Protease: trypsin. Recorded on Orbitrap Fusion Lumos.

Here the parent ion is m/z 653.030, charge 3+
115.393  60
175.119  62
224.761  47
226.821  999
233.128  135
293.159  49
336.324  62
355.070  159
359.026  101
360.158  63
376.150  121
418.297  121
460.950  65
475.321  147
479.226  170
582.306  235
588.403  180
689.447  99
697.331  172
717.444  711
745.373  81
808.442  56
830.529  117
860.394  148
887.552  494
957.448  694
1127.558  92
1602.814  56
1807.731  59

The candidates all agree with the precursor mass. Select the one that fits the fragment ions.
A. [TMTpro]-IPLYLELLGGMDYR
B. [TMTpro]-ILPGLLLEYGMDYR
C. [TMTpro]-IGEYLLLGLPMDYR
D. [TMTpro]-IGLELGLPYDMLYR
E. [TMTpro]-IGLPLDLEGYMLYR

Best fit: D
b and y ions matched to peaks: 2 for A, 2 for B, 3 for C, 13 for D and 6 for E.

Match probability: 99%
Labelled peaks: 175.119 [y1] | 582.306 [y4] | 697.331 [y5] | 860.394 [y6] | 957.448 [y7] | 479.226 [y7²⁺] | 1127.558 [y9] | 418.297 [b1] | 475.321 [b2] | 588.403 [b3] | 717.444 [b4] | 830.529 [b5] | 887.552 [b6] | 689.447 [a4] | 360.158 [DML internal] | 376.150 [PYD internal]